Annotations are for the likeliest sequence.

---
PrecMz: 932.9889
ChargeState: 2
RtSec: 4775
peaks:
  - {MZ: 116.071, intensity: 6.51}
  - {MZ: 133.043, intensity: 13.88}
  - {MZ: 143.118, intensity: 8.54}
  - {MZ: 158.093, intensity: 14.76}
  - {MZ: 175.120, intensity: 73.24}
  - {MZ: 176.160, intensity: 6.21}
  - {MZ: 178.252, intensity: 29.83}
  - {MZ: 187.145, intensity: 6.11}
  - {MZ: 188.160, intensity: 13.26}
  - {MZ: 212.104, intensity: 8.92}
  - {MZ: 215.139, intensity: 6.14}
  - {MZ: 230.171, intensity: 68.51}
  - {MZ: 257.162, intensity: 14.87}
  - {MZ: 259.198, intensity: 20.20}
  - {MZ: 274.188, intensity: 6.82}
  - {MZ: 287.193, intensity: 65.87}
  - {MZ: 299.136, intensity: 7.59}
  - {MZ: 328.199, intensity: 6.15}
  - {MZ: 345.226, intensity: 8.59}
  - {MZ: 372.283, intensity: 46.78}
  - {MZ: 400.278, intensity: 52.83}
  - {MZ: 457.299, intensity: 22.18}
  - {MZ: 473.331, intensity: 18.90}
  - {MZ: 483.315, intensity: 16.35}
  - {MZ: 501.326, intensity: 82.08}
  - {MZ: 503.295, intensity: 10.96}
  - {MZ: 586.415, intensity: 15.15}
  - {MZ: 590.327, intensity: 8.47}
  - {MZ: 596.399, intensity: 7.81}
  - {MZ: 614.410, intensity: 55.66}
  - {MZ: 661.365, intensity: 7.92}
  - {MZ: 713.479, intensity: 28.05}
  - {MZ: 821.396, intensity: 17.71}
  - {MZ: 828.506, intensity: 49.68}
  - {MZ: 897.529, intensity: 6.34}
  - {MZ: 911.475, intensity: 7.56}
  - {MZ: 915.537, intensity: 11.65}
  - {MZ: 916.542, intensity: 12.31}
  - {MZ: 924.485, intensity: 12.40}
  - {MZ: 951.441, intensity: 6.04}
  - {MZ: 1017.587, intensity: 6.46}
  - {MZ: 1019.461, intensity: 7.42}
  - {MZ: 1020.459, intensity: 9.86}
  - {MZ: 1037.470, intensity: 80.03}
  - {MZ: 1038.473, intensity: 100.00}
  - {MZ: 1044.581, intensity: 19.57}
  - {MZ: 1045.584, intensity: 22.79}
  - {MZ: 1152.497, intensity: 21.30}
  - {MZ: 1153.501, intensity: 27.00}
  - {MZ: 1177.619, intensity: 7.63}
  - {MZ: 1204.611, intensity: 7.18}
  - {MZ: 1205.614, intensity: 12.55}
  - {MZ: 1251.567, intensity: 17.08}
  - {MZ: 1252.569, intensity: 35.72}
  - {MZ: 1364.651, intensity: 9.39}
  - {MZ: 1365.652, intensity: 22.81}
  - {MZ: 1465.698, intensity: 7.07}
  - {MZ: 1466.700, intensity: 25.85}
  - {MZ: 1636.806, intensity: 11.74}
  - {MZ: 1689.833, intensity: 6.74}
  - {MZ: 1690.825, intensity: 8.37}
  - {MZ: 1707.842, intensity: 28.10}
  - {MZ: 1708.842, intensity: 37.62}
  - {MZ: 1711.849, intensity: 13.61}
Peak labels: 175.120 -> y(1) +R, 274.188 -> y(2) +V, 345.226 -> y(3) +A, 503.295 -> y(5) +GT, 590.327 -> y(6) +S, 661.365 -> y(7) +A, 821.396 -> y(8) +C(cam), 1037.470 -> y(10) +SE, 1152.497 -> y(11) +D, 1251.567 -> y(12) +V, 1364.651 -> y(13) +I, 1465.698 -> y(14) +T, 287.193 -> b(1) +(tmt)-G, 400.278 -> b(2) +L, 501.326 -> b(3) +T, 614.410 -> b(4) +I, 713.479 -> b(5) +V, 828.506 -> b(6) +D, 915.537 -> b(7) +S, 1044.581 -> b(8) +E, 1204.611 -> b(9) +C(cam), 158.093 -> y(1)-17, 257.162 -> y(2)-17, 328.199 -> y(3)-17, 1019.461 -> y(10)-18, 483.315 -> b(3)-18, 596.399 -> b(4)-18, 897.529 -> b(7)-18, 259.198 -> a(1), 372.283 -> a(2), 473.331 -> a(3), 586.415 -> a(4), 187.145 -> internal-LT-28, 215.139 -> internal-LT, 133.043 -> Imm-C(cam), 230.171 -> tag ion, 916.542 -> b(7)+i, 1038.473 -> y(10)+i, 1045.584 -> b(8)+i, 1153.501 -> y(11)+i
Interpretation: (tmt)-GLTIVDSEC(cam)ASGTAVR
Certainty: near certain
Mods: a TMT 6/10/11-plex tag on the N-terminus and carbamidomethylation on C9 | Monoisotopic mass: 1863.9563 Da | Precursor error: +3.7 ppm | Bond coverage: 14 of 15 | Protein: Cobyrinic acid ac-diamide synthase (Dhaf_1984, B8FRA9) | Precursor neutral mass: 1863.963 Da

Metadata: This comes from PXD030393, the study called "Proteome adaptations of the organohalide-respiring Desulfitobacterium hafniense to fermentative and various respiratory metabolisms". Derived from Desulfitobacterium hafniense DCB-2. Experimental condition: strain: DCB-2; material: cells; extract: OFF-Gel peptide fraction; fraction: 02. The protein sample was treated with trypsin for digestion. Fragment spectra were generated by HCD and measured on Orbitrap Fusion Lumos.